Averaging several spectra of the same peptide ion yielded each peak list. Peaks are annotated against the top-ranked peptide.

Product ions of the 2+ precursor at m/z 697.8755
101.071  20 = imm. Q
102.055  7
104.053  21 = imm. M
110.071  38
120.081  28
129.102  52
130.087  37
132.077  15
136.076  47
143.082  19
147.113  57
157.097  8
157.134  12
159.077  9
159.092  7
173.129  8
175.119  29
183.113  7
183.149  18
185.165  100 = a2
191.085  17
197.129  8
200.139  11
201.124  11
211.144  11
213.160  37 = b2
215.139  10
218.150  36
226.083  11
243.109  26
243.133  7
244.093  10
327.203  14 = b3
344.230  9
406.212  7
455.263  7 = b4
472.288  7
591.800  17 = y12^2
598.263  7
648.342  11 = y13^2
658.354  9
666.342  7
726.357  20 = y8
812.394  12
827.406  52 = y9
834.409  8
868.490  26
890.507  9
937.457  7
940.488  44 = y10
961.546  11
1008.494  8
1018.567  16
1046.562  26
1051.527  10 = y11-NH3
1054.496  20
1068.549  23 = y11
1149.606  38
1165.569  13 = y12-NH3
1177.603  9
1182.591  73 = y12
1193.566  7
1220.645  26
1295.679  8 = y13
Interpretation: VINQLTGGLAGMAK + a sodium ion in place of a proton (+21.982 Da) (site open) [0.90]
From protein: Dihydrolipoyl dehydrogenase (lpdA, P0A9P0) | Position in protein: 93-106 | Organism: Escherichia coli

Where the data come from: This sample is of Escherichia coli origin. Fragmentation was done with HCD.